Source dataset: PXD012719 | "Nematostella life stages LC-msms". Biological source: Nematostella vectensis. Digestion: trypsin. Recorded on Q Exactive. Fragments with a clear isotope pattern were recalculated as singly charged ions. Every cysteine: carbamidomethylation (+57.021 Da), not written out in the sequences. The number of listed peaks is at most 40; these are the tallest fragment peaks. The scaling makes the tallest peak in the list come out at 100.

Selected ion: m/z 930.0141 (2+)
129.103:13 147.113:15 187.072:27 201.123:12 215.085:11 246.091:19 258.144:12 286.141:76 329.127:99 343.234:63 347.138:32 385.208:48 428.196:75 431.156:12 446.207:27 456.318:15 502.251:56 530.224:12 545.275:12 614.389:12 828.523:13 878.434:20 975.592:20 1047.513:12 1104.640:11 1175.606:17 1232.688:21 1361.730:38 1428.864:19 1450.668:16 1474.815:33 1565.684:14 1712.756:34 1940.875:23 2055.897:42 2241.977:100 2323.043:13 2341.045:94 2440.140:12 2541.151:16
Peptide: DAVVIEQEFLTSALPVK
Assignment confidence: almost certain
Alternatives: nothing close
PTMs: none
Formula: C85H139N19O27
Mass error: +2.6 ppm
Share of listed intensity explained: 34%
Order not shown by the fragments: D1-A2, L10-T11, S12-A13, P15-V16
Ions assigned: y1-18 = 129.103 | y1 = 147.113 | b2 = 187.072 | a3 = 258.144 | b3 = 286.141 | y3 = 343.234 | b4 = 385.208 | y4 = 456.318 | y6 = 614.389 | y8 = 828.523 | y9 = 975.592 | y10 = 1104.640 | y11 = 1232.688 | y12 = 1361.730 | y13 = 1474.815